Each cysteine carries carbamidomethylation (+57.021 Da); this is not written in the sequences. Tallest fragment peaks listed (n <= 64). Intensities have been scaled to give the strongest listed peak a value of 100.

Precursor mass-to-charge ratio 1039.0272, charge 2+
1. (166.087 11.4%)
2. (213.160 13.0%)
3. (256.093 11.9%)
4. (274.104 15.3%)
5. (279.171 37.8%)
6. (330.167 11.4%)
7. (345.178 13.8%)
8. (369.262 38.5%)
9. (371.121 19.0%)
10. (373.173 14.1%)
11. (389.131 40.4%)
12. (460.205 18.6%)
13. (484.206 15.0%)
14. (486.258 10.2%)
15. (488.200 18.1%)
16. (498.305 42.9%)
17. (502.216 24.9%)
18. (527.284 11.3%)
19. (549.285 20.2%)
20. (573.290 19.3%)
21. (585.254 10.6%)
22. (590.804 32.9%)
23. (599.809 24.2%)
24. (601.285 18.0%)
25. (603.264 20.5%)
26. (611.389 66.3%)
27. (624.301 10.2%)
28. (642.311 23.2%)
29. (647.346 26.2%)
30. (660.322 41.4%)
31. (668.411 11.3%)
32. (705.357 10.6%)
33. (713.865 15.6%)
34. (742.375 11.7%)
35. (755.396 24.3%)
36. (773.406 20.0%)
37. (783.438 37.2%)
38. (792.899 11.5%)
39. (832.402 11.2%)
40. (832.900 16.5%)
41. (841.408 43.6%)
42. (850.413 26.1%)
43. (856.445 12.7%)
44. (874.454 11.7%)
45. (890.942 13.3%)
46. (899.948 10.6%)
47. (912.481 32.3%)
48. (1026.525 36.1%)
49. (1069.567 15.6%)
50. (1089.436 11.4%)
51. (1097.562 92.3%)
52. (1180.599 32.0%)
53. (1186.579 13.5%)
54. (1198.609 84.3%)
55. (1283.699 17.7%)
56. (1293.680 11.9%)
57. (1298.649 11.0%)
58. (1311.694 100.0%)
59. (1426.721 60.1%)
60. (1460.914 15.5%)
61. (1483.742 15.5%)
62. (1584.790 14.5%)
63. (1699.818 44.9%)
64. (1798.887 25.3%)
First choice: RIVEIGDENATLDGTDVLF
How sure: 99%
Modifications: none; Chemical formula: C90H145N23O33; Calculated mass: 2076.0375 Da; Backbone bonds with an ion: 16 of 18; Protein match: Putative hydrolase DDAH2 (DDAH2, O95865); Location: 113-131
What each peak is: 166.09 = y1+, 213.16 = int IV, 256.09 = int DGT-H2O, 274.10 = int DGT, 279.17 = y2+, 330.17 = int TLD, 369.26 = b3+, 373.17 = int GTDV, 389.13 = int DGTD, 498.31 = b4+, 549.29 = b10++, 590.80 = b11-H2O++, 599.81 = b11++, 611.39 = b5+, 647.35 = b12-H2O++, 668.41 = b6+, 705.36 = b13-NH3++, 713.87 = b13++, 742.38 = b14++, 783.44 = b7+, 792.90 = b15++, 841.41 = b16-H2O++, 850.41 = b16++, 890.94 = b17-H2O++, 899.95 = b17++, 912.48 = b8+, 1026.53 = b9+, 1069.57 = a10+, 1097.56 = b10+, 1180.60 = b11-H2O+, 1198.61 = b11+, 1283.70 = a12+, 1293.68 = b12-H2O+, 1311.69 = b12+, 1426.72 = b13+, 1483.74 = b14+, 1584.79 = b15+, 1699.82 = b16+, 1798.89 = b17+

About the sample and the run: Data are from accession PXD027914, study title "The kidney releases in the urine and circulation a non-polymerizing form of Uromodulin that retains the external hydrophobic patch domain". The sample under study is from Homo sapiens. Conditions of this sample: method: Orbitrap Fusion Lumos, chymotrypsin digest, EThcD. Peptides were produced with chymotrypsin as the protease. Fragmentation type: HCD.